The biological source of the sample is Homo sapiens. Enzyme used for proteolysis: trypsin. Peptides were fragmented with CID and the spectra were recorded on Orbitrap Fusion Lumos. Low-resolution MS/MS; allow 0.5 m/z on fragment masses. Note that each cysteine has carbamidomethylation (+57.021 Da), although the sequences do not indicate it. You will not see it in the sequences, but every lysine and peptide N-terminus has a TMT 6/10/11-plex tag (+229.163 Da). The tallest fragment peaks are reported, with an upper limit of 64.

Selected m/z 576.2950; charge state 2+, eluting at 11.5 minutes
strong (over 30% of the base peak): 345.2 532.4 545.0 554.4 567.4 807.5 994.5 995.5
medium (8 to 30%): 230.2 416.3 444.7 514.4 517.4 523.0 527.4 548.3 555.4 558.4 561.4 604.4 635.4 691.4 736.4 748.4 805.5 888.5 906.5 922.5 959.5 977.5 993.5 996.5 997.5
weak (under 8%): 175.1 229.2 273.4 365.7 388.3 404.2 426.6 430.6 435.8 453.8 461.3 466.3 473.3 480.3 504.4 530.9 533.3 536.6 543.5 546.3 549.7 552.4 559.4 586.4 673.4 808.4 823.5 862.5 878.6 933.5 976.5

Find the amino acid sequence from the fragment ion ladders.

Precursor: m/z 576.2950; charge: 2+; neutral mass: 1150.575 Da.

From the C-terminus, the y series, with water plus one proton (19.018) as its origin:
y1 175.1: +156.1 = R
y? 461.3: +286.2 = a gap of unknown composition
y? 548.3: +87.0 = S
y? 635.4: +87.1 = S
y? 736.4: +101.0 = T
y? 807.5: +71.1 = A
Step from the last y ion to MH+: 344.1 = D with the terminal +229.16

b series from the N-terminal end, starting value H+ (1.007):
b1 345.2: +344.2 = D with the terminal +229.16
b2 416.3: +71.1 = A
b3 517.4: +101.1 = T
b4 604.4: +87.0 = S
b5 691.4: +87.0 = S
b6 748.4: +57.0 = G
b7 805.5: +57.1 = G
b8 906.5: +101.0 = T
b9 977.5: +71.0 = A
Difference between MH+ less water and the last b ion: 156.1 = R

Answer: the peptide is DATSSGGTAR, with calculated mass 1150.578 Da.

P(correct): 0.99
Fragment assignments: 567.4: prec-H2O²⁺, 807.5: y9, 345.2: b1, 906.5: b8, 977.5: b9, 736.4: y8, 805.5: b7, 517.4: b3, 416.3: b2, 635.4: y7, 748.4: b6, 691.4: b5, 959.5: b9-H2O, 604.4: b4, 888.5: b8-H2O, 548.3: y6, 175.1: y1, 388.3: a2, 461.3: y5, 673.4: b5-H2O, 808.4: y9 M+1, 229.2: y2-NH3, 586.4: b4-H2O, 878.6: a8